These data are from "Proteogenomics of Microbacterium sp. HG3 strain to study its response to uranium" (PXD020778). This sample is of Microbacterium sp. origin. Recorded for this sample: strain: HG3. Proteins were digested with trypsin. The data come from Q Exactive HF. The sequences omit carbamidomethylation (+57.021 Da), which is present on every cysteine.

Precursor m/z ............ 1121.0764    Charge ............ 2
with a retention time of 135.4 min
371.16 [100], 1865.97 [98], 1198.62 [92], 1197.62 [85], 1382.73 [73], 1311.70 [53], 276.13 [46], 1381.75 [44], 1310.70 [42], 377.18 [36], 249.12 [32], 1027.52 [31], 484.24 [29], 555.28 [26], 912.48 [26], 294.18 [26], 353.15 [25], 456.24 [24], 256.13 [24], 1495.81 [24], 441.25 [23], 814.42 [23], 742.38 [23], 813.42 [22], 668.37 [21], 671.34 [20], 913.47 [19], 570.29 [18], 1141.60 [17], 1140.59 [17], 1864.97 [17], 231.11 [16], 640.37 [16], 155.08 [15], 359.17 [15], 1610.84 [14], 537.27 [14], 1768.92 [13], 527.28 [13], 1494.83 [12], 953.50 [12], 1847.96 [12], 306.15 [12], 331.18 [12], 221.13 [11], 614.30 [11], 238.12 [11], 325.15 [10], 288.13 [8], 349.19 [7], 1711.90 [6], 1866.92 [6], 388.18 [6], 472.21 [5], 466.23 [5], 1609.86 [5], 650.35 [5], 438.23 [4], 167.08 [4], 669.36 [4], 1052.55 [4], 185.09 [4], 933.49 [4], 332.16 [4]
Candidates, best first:
- AGFTPGTDIALGLDVAATEFFK	99%
Chemical formula: C104H157N23O32
Theoretical neutral mass: 2240.1365 Da
Precursor error: +0.8 ppm
Matched intensity: 63%
Bonds covered: 16 of 21
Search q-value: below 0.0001
Protein: Phosphopyruvate hydratase (eno, A0ACD4B373)
Location: 229-250
Measured neutral mass: 2240.138 Da
Order taken from the database: A1-F3, P5-T7, F21-K22
Marked peaks: 238.12 (int. TPG-H2O) | 256.13 (int. TPG) | 276.13 (b3) | 294.18 (y2) | 306.15 (int. GFT) | 349.19 (a4) | 359.17 (b4-H2O) | 371.16 (int. PGTD) | 377.18 (b4) | 441.25 (y3) | 484.24 (int. PGTDI) | 555.28 (int. PGTDIA) | 570.29 (y4) | 614.30 (b7-H2O) | 671.34 (y5) | 742.38 (y6) | 813.42 (y7) | 814.42 (y7 isotope) | 912.48 (y8) | 1027.52 (y9) | 1140.59 (y10) | 1141.60 (y10 isotope) | 1197.62 (y11) | 1198.62 (y11 isotope) | 1310.70 (y12) | 1311.70 (y12 isotope) | 1381.75 (y13) | 1494.83 (y14) | 1609.86 (y15) | 1847.96 (y18-NH3) | 1864.97 (y18)